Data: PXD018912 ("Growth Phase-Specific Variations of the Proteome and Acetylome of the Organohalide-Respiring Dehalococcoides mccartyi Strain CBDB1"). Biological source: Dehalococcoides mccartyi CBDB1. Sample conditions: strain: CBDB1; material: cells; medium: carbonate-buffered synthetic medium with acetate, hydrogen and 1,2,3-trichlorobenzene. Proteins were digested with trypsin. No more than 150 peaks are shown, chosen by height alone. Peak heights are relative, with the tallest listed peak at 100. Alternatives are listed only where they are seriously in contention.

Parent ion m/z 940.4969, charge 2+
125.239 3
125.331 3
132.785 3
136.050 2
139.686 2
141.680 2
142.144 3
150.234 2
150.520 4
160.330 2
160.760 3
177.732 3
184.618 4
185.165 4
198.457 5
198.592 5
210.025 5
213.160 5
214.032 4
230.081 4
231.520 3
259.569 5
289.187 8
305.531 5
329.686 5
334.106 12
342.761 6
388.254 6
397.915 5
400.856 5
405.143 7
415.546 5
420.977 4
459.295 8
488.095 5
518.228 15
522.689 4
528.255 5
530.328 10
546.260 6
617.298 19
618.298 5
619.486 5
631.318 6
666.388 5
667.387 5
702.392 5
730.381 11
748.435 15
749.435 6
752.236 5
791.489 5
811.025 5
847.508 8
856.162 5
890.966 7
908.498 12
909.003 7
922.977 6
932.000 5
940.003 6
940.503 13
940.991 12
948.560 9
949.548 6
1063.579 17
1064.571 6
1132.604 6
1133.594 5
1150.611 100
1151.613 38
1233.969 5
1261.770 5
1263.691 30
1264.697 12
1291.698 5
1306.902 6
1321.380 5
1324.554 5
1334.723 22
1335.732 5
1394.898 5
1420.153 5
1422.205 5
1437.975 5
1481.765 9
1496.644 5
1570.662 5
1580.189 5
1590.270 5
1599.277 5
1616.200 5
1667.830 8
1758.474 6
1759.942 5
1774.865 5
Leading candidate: VLADM(ox)AISDTVAFAAVAAK
Probability correct: 99%
Mods: oxidation on M5
Elemental formula: C83H138N20O27S
Calculated monoisotopic mass: 1878.9761 Da
Precursor error: +1.7 ppm
Intensity explained: 56%
Taxon: Dehalococcoides mccartyi
Stretches of unproven order: A3-D4, A12-F13, A17-K19
Ion assignments: 185.17: a2, 213.16: b2, 289.19: y3, 334.11: int ADM(ox), 388.25: y4, 405.14: int ADM(ox)A, 459.30: y5, 528.26: b5-H2O, 530.33: y6, 546.26: b5, 617.30: b6, 618.30: b6 isotope, 730.38: b7, 748.44: y8, 749.44: y8 isotope, 847.51: y9, 890.97: y18^2+, 908.50: parent-CH4SO^2+, 909.00: parent-CH4SO^2+ isotope, 948.56: y10, 1063.58: y11, 1132.60: y12-H2O, 1150.61: y12, 1151.61: y12 isotope, 1263.69: y13, 1264.70: y13 isotope, 1334.72: y14, 1335.73: y14 isotope, 1481.77: y15, 1667.83: y17